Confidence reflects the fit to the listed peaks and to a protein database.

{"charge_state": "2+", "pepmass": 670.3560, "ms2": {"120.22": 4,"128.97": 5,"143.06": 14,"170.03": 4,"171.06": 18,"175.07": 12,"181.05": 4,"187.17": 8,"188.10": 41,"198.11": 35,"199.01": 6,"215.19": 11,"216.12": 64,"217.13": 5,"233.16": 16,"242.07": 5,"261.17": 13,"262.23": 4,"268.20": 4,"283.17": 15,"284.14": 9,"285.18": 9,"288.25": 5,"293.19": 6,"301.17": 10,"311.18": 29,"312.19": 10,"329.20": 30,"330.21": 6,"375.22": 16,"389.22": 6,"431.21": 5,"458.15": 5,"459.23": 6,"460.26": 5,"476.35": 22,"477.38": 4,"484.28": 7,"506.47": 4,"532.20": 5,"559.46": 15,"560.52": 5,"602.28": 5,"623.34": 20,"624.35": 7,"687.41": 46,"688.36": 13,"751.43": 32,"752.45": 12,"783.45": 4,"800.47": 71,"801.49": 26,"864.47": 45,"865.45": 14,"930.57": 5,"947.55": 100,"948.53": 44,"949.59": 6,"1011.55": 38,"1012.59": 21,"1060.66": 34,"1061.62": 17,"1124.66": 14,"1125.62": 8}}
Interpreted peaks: 947.55 -> b8-H2O; 216.12 -> b2; 864.47 -> y7; 948.53 -> b8-H2O iso1; 188.10 -> a2; 1011.55 -> y8; 198.11 -> b2-H2O; 751.43 -> y6; 329.20 -> b3; 311.18 -> b3-H2O; 476.35 -> y4 or b4; 1012.59 -> y8 iso1; 623.34 -> y5; 375.22 -> y3; 1124.66 -> y9; 865.45 -> y7 iso1; 752.45 -> y6 iso1; 175.07 -> y1; 301.17 -> a3; 1125.62 -> y9 iso1; 624.35 -> y5 iso1; 288.25 -> y2; 120.22 -> imm. F; 506.47 -> y8^2
Proposed peptides:
#1 NTLFLQM[Oxidation]TSLR 99%
Modifications: oxidation on M7
Chemical formula: C58H98N16O18S
Intensity explained: 58%
Bonds covered: 8 of 10
Precursor neutral mass: 1338.697 Da

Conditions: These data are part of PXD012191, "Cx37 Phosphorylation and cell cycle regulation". The sample material stems from Mus musculus. Conditions of this sample: strain: iRin37-WT (rat insulinoma cell line); material: cells, immunoprecipitated Cx37 gel band; genotype: doxycycline-inducible wild type Cx37; time: 24 h doxycycline induction; extract: Cx37 immunoprecipitation, in-gel trypsin digest. The peptides were measured on Orbitrap Fusion Lumos. MS2 resolution: low (0.5 m/z tolerance).